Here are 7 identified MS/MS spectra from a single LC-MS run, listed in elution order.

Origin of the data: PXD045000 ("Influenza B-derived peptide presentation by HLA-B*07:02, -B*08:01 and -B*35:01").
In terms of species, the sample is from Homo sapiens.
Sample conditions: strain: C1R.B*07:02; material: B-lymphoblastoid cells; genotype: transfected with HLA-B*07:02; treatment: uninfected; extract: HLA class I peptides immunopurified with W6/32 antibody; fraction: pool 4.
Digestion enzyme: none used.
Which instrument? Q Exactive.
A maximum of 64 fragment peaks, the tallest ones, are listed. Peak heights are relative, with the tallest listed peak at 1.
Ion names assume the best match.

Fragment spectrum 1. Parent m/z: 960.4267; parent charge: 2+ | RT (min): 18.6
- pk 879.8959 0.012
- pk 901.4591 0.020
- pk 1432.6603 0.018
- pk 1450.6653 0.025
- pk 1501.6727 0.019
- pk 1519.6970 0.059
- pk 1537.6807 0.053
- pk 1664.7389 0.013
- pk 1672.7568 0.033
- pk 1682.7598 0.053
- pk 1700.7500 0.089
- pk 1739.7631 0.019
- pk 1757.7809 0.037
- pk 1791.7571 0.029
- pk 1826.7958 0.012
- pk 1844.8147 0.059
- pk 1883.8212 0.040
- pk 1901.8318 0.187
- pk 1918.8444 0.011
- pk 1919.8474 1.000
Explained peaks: 1791.7571 y19 | 901.4591 b8 | 1450.6653 b15 | 1537.6807 b16 +S | 1700.7500 b17 +Y | 1757.7809 b18 +G | 1844.8147 b19 +S | 1432.6603 b15-H2O | 1519.6970 b16-H2O | 1682.7598 b17-H2O | 1739.7631 b18-H2O | 1826.7958 b19-H2O | 1672.7568 a17 | 1919.8474 precursor
Peptide call: KPRNQGGYGGSSSSSSYGSG (probable, 90%)
PTMs: none
Share of listed intensity explained: 84%

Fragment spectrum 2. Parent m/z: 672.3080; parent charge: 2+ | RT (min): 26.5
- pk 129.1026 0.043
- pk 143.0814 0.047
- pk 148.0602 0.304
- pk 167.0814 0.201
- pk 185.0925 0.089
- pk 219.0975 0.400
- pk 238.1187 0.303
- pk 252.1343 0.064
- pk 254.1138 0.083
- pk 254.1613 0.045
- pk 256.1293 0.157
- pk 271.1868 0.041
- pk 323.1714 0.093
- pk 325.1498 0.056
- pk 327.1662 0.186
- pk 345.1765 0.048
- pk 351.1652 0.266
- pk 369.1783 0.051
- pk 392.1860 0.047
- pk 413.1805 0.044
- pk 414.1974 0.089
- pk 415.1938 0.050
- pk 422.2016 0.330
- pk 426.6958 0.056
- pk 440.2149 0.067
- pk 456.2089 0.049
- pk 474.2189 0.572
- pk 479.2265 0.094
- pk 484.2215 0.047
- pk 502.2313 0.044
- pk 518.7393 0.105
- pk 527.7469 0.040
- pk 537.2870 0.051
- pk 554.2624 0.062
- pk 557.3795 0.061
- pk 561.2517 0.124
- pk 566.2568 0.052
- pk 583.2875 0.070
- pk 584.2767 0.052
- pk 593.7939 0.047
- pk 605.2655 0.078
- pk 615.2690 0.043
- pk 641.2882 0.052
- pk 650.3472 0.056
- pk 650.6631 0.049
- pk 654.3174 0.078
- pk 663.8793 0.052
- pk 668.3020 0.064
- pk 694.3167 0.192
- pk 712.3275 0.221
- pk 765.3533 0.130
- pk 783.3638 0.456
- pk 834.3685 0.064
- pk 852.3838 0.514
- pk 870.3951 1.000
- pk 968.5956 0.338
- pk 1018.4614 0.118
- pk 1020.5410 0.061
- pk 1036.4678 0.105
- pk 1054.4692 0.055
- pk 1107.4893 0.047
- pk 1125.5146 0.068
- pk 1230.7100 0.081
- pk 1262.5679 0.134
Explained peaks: 148.0602 y1 +E | 219.0975 y2 +A | 474.2189 y5 +PSA | 561.2517 y6 +S | 369.1783 b4 | 440.2149 b5 +A | 641.2882 b8 +GSG | 712.3275 b9 +A | 783.3638 b10 +A | 870.3951 b11 +S | 1054.4692 b13 +PS | 1125.5146 b14 +A | 456.2089 y5-H2O | 351.1652 b4-H2O | 422.2016 b5-H2O | 479.2265 b6-H2O | 566.2568 b7-H2O | 694.3167 b9-H2O | 765.3533 b10-H2O | 852.3838 b11-H2O | 1036.4678 b13-H2O | 143.0814 int. AA | 167.0814 int. SP-H2O | 185.0925 int. SP | 238.1187 int. ASP-H2O | 256.1293 int. ASP | 327.1662 int. AASP
Peptide call: EPAAAGSGAASPSAAE (secure, 99%)
PTMs: none
Share of listed intensity explained: 70%

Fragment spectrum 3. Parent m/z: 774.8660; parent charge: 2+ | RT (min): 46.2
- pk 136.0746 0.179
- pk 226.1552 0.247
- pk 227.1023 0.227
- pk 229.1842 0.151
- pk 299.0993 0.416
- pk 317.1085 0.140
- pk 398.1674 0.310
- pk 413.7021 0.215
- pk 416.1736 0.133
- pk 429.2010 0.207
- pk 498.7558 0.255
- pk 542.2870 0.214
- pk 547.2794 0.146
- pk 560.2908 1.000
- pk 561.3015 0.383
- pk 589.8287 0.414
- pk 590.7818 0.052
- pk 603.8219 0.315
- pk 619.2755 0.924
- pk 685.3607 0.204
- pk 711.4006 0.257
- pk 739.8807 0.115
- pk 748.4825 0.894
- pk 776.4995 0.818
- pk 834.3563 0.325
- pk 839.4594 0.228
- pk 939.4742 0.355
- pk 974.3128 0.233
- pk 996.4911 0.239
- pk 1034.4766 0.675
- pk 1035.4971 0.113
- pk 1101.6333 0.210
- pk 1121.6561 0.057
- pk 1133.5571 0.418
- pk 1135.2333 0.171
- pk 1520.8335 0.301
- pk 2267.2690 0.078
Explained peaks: 619.2755 y5 | 834.3563 y7 +SQ | 1034.4766 y9 +SL | 1133.5571 y10 +V | 317.1085 b3 +DNS | 416.1736 b4 +V | 299.0993 b3-H2O | 398.1674 b4-H2O
Peptide call: DNSVVSLSQPKMDE (probable, 90%)
PTMs: none
Share of listed intensity explained: 29%

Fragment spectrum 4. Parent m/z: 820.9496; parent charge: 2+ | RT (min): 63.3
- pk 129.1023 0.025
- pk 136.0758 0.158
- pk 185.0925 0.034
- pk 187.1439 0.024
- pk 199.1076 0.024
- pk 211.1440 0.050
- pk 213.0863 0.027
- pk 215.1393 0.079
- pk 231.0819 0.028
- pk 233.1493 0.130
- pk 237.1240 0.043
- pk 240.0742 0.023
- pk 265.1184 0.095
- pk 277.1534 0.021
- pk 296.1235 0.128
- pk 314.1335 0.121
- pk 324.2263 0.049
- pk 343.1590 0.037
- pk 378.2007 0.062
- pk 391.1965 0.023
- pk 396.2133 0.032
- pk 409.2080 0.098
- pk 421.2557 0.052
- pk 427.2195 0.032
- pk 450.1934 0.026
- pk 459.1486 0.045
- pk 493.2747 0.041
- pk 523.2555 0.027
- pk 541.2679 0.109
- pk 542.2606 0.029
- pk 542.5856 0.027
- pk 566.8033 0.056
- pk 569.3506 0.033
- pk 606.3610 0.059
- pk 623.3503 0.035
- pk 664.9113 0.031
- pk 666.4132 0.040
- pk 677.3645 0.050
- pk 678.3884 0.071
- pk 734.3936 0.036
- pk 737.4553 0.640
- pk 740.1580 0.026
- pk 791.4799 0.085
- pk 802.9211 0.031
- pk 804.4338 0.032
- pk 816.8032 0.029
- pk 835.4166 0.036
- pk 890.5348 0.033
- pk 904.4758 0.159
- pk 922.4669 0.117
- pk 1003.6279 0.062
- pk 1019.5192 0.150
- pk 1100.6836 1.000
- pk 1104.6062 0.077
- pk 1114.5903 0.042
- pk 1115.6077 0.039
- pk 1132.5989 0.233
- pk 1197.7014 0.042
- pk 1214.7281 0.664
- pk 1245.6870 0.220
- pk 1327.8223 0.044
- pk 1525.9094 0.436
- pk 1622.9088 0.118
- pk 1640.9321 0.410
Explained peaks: 233.1493 y2 +TL | 396.2133 y3 +Y | 450.1934 b4 | 677.3645 b6 +KV | 922.4669 b9 +SAS | 1019.5192 b10 +P | 1132.5989 b11 +L | 566.8033 b11²⁺ | 1245.6870 b12 +L | 623.3503 b12²⁺ | 215.1393 y2-H2O | 378.2007 y3-H2O | 409.2080 b8-H2O²⁺ | 1114.5903 b11-H2O | 1104.6062 a11 | 324.2263 int. PLL | 343.1590 int. SASP | 136.0758 imm Y
Peptide call: TSNFKVSASPLLYTL (secure, 99%)
PTMs: none
Share of listed intensity explained: 24%

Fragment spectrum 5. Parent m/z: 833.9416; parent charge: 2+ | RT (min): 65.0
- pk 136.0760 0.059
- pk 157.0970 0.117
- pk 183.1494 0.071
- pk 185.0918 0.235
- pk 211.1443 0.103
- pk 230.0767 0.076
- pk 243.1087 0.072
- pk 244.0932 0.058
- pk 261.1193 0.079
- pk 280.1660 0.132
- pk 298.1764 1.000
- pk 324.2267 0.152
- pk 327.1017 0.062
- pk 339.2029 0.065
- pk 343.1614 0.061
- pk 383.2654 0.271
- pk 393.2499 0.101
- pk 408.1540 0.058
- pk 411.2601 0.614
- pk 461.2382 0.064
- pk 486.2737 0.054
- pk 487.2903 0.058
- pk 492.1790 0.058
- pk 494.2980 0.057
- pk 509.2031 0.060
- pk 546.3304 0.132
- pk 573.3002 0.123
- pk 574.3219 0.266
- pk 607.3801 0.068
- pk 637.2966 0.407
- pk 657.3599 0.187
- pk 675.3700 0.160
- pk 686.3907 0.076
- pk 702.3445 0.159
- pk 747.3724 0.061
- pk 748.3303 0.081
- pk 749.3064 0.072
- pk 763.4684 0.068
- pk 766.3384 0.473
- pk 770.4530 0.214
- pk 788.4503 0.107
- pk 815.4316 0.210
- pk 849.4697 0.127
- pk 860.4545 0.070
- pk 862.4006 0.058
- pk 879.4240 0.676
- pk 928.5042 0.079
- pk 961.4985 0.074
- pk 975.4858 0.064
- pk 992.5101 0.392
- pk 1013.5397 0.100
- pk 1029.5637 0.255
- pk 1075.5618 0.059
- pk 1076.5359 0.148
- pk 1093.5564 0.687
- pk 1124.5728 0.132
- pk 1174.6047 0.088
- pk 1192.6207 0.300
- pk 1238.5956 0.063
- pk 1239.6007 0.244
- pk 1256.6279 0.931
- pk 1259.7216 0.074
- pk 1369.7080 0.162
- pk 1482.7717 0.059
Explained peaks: 261.1193 y2 +QN | 408.1540 y3 +M[Oxidation] | 509.2031 y4 +T | 637.2966 y5 +K | 766.3384 y6 +E | 879.4240 y7 +I | 992.5101 y8 +L | 1093.5564 y9 +T | 1256.6279 y10 +Y | 1369.7080 y11 +L | 185.0918 b2 +SP | 298.1764 b3 +L | 411.2601 b4 +L | 574.3219 b5 +Y | 675.3700 b6 +T | 788.4503 b7 +L | 1259.7216 b11 | 243.1087 y2-H2O | 244.0932 y2-NH3 | 492.1790 y4-NH3 | 573.3002 y5-CH4SO | 702.3445 y6-CH4SO | 748.3303 y6-H2O | 749.3064 y6-NH3 | 862.4006 y7-NH3 | 928.5042 y8-CH4SO | 975.4858 y8-NH3 | 1029.5637 y9-CH4SO | 1076.5359 y9-NH3 | 1192.6207 y10-CH4SO | 1238.5956 y10-H2O | 1239.6007 y10-NH3 | 280.1660 b3-H2O | 393.2499 b4-H2O | 657.3599 b6-H2O | 157.0970 a2 | 383.2654 a4 | 546.3304 a5 | 183.1494 int. PL-CO | 211.1443 int. PL | 324.2267 int. PLL | 487.2903 int. PLLY | 136.0760 imm Y
Peptide call: SPLLYTLIEKTM[Oxidation]QN (secure, 99%)
PTMs: oxidation on M12
Share of listed intensity explained: 84%

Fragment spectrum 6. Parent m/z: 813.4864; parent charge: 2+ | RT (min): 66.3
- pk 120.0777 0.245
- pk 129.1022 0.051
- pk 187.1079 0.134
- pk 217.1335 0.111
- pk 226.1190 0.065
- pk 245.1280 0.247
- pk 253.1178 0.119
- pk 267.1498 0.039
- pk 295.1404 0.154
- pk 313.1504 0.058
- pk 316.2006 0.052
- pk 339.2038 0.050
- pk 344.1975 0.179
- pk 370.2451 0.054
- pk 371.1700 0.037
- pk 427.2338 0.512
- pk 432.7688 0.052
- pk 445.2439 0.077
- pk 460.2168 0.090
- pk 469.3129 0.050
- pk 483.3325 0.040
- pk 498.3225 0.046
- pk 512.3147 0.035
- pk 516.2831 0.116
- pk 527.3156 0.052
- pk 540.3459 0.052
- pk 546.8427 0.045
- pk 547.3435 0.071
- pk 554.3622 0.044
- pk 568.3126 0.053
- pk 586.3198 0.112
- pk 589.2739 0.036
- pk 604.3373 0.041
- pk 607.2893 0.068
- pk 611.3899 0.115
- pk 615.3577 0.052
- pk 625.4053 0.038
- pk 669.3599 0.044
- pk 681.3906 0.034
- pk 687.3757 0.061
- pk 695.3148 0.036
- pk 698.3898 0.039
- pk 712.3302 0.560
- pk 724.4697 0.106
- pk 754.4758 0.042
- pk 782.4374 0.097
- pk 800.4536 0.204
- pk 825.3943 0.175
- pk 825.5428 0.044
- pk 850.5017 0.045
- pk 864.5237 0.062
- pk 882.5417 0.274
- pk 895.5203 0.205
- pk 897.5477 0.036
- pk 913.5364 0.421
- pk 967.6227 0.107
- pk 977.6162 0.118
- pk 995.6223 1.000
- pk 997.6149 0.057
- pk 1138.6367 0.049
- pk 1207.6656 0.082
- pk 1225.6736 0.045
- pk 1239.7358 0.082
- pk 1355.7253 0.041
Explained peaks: 187.1079 y2 +AP | 370.2451 b4 | 469.3129 b5 +V | 540.3459 b6 +A | 611.3899 b7 +A | 724.4697 b8 +L | 882.5417 b10 +TG | 995.6223 b11 +L | 498.3225 b11²⁺ | 546.8427 b12²⁺ +P | 1239.7358 b13 +F | 516.2831 y5-H2O | 864.5237 b10-H2O | 432.7688 b10-H2O²⁺ | 977.6162 b11-H2O | 344.1975 int. PFV | 445.2439 int. PFVT
Peptide call: VAAKVAALTGLPFVTAP (secure, 99%)
PTMs: none
Share of listed intensity explained: 34%

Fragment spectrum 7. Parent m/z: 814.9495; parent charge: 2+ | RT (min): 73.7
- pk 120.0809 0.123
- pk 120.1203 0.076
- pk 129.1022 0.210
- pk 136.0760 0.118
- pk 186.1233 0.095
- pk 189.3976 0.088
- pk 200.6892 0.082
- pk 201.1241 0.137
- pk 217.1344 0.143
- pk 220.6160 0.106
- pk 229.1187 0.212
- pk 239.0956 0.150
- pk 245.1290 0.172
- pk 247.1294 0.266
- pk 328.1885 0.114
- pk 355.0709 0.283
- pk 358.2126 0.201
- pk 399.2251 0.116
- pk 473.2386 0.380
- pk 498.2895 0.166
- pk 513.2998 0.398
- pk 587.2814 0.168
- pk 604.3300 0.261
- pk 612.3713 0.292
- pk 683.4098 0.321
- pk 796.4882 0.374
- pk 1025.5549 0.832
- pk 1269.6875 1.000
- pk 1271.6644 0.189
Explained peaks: 247.1294 y2 +DL | 604.3300 y5 +PFI | 186.1233 b2 +GK | 513.2998 b5 +VDI | 612.3713 b6 +V | 683.4098 b7 +A | 796.4882 b8 +I | 1025.5549 b10 +ND | 1269.6875 b12 +PF | 229.1187 y2-H2O | 217.1344 int. PF-CO | 245.1290 int. PF | 328.1885 int. VDI | 358.2126 int. PFI | 399.2251 int. DIVA | 473.2386 int. DPFI | 120.0809 imm F
Peptide call: GKVDIVAINDPFIDL (secure, 99%)
PTMs: none
Share of listed intensity explained: 75%